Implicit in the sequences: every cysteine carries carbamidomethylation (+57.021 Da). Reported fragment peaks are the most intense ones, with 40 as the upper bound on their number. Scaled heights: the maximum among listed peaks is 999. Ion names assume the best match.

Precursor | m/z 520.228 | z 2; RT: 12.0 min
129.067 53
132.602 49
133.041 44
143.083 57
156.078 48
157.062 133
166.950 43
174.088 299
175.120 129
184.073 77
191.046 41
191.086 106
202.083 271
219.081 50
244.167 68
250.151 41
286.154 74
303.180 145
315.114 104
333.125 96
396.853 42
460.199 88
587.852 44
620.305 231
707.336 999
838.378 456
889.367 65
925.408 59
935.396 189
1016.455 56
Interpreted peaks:
mz,ion
174.09,a2
175.12,y1
184.07,b2-H2O
191.09,int. SM-CO
202.08,b2
219.08,int. SM
286.15,y2-NH3
303.18,y2
315.11,b3-H2O
333.13,b3
620.31,y5
707.34,y6
838.38,y7
925.41,y8
Best match: NSMSTSEQR, 99%
Modified residues: none; Elemental formula: C38H66N14O18S; Calculated monoisotopic mass: 1038.4400 Da; Intensity explained: 74%; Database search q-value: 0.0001; Order not fixed by the main ion series: T5-E7

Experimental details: The proteins underwent trypsin digestion. These are HCD spectra acquired on Orbitrap Exploris 480.